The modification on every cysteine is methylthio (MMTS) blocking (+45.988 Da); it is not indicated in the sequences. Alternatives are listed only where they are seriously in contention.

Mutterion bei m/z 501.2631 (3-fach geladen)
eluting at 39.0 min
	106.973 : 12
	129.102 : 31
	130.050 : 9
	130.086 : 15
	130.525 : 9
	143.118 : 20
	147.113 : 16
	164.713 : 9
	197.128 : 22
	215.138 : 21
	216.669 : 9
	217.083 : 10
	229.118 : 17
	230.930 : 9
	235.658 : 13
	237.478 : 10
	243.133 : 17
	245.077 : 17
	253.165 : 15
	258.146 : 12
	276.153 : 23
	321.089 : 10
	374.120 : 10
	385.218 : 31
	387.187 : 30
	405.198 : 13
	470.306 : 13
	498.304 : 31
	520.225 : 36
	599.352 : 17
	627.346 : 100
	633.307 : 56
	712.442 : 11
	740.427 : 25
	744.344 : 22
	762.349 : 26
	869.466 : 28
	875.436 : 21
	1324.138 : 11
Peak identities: {"129.102": "y1-H2O", "130.086": "y1-NH3", "147.113": "y1", "215.138": "internal LE-CO", "217.083": "internal DE-CO", "229.118": "internal DL", "243.133": "internal LE", "245.077": "internal DE", "253.165": "b2-NH3", "258.146": "y2-H2O", "276.153": "y2", "374.120": "internal DEE", "385.218": "b3", "387.187": "y3-H2O", "405.198": "y3", "470.306": "a4", "498.304": "b4", "520.225": "y4", "599.352": "a5", "627.346": "b5", "633.307": "y5", "740.427": "b6", "744.344": "y6-H2O", "762.349": "y6", "869.466": "b7", "875.436": "y7"}
Suggested sequence: LRDLELELDEEK (prob. 0.99)
Cleavages seen: 9 of 11; Protein match: Paramyosin, long form (LOC103508718, A0A3Q0IRX6); Protein positions: 1219-1230; Precursor neutral mass: 1500.767 Da

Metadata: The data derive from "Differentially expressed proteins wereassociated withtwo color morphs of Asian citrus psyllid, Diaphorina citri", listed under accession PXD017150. Taxon: Diaphorina citri. Protein cleavage by trypsin. Analysis was carried out on Q Exactive.